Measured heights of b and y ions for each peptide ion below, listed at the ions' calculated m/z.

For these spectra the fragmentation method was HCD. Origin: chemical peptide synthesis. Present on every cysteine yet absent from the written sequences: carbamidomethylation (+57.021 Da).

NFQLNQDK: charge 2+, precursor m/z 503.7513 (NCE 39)
[147.11] 9999 y1
[262.12] 3645 b2
[262.14] 6977 y2
[390.20] 4375 y3
[504.24] 8852 y4
[617.33] 7602 y5
[745.38] 1250 y6

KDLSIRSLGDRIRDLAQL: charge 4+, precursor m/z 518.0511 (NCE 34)
[132.10] 400 y1
[260.16] 200 y2
[492.80] 600 y8^2
[542.64] 600 b14^3
[543.30] 300 b10^2
[571.66] 900 y15^3
[604.01] 700 b16^3
[609.36] 2900 y16^3
[635.37] 100 y11^2
[646.70] 100 b17^3
[647.70] 9999 y17^3
[678.88] 200 y12^2

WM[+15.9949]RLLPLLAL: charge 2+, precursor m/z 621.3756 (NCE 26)
[132.10] 1899 y1
[203.14] 5698 y2
[316.22] 1000 y3
[407.23] 2800 b6^2
[463.77] 7597 b7^2
[520.31] 9999 b8^2
[526.36] 2800 y5
[555.83] 6098 b9^2
[603.31] 400 b4
[716.39] 5297 b5
[908.63] 200 y8
[926.53] 8500 b7
[1039.61] 7900 b8
[1110.65] 1899 b9

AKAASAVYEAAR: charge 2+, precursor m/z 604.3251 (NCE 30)
[175.12] 600 y1
[200.14] 3899 b2
[246.16] 100 y2
[271.18] 1600 b3
[317.19] 600 y3
[342.21] 800 b4
[429.25] 500 b5
[446.24] 500 y4
[500.28] 500 b6
[568.81] 2199 y11^2
[599.35] 500 b7
[609.30] 1999 y5
[708.37] 1999 y6
[779.40] 2199 y7
[866.44] 4899 y8
[937.47] 4899 y9
[1008.51] 9999 y10

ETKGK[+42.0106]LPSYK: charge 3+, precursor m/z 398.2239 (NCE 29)
[147.11] 1899 y1
[247.63] 3401 y4^2
[310.18] 3100 y2
[397.21] 3501 y3
[481.79] 400 y8^2
[494.26] 9999 y4
[532.31] 300 y9^2
[586.32] 700 b5
[607.34] 400 y5
[834.47] 400 y7